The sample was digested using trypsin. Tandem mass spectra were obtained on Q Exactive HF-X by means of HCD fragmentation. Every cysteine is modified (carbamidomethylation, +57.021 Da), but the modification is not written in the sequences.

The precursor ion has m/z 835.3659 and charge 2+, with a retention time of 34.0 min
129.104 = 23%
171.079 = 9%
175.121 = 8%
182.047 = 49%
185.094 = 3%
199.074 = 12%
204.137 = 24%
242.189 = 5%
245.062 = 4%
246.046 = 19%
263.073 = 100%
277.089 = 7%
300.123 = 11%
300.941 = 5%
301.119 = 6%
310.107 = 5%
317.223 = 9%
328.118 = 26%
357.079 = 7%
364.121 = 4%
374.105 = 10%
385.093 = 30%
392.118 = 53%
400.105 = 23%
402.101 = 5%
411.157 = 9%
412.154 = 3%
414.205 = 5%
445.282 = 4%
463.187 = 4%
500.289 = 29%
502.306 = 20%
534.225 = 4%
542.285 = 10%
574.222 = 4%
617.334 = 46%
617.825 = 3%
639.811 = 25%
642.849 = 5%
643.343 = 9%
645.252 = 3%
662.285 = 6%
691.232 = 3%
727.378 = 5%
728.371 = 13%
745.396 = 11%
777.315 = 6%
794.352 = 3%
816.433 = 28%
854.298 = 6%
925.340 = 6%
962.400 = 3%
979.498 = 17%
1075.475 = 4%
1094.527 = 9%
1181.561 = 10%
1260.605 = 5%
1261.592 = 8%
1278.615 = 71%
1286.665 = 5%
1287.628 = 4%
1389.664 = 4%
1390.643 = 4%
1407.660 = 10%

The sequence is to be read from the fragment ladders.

The precursor is at m/z 835.3659, its charge is 2+, and its neutral mass is 1668.717 Da.

Starting from water plus a proton (19.018), the y series reads from the C-terminus:
y2 204.137: +185.119 = tentatively G + K, order unknown
y3 317.223: +113.086 = L/I
y4 445.282: +128.059 = Q
y5 502.306: +57.024 = G
y6 617.334: +115.028 = a mass that would fit D
y7 745.396: +128.062 = Q
y8 816.433: +71.037 = A
y9 979.498: +163.065 = Y
y10 1094.527: +115.029 = D
y11 1181.561: +87.034 = S
y12 1278.615: +97.054 = P
y13 1407.660: +129.045 = E
Gap between the last y ion and the whole peptide (MH+): 262.06 = tentatively D + M(+15.99), or M + M, order unknown

From a start of one proton (1.007), the b ions read from the N-terminal end:
b2 263.073: +262.066 = tentatively D + M(+15.99), or M + M, order unknown
b3 392.118: +129.045 = E
b ion 691.232: +299.114 = a stretch of undetermined residues
b ion 854.298: +163.066 = Y
b ion 925.340: +71.042 = A

Reading, N- to C-terminus: (262.066 Da)EPSDYAQ(115.028 Da)GQL(185.119 Da) (unresolved stretches are given as masses). L is written for L/I.

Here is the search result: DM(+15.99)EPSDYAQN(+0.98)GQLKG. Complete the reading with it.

The gap of 262.066 is DM(+15.99), calculated 262.062.
The gap of 115.028 is N(+0.98), calculated 115.027.
The gap of 185.119 is KG, calculated 185.116.
Total: 1668.694 Da calculated, 1668.717 Da from the precursor.

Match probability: 99%
Fragment ions: [(185.094, "int PS"), (199.074, "b2-CH4SO"), (204.137, "y2"), (242.189, "int LK"), (245.062, "b2-H2O"), (263.073, "b2"), (277.089, "int M(+15.99)E"), (300.123, "int PSD"), (301.119, "int QN(+0.98)G"), (317.223, "y3"), (328.118, "b3-CH4SO"), (364.121, "a3"), (374.105, "b3-H2O"), (392.118, "b3"), (414.205, "int N(+0.98)GQL"), (445.282, "y4"), (463.187, "int PSDY"), (502.306, "y5"), (534.225, "int PSDYA"), (617.334, "y6"), (639.811, "y12^2+"), (662.285, "int PSDYAQ"), (691.232, "b6"), (728.371, "y7-NH3"), (745.396, "y7"), (816.433, "y8"), (854.298, "b7"), (925.340, "b8"), (979.498, "y9"), (1094.527, "y10"), (1181.561, "y11"), (1260.605, "y12-H2O"), (1261.592, "y12-NH3"), (1278.615, "y12"), (1390.643, "y13-NH3"), (1407.660, "y13")]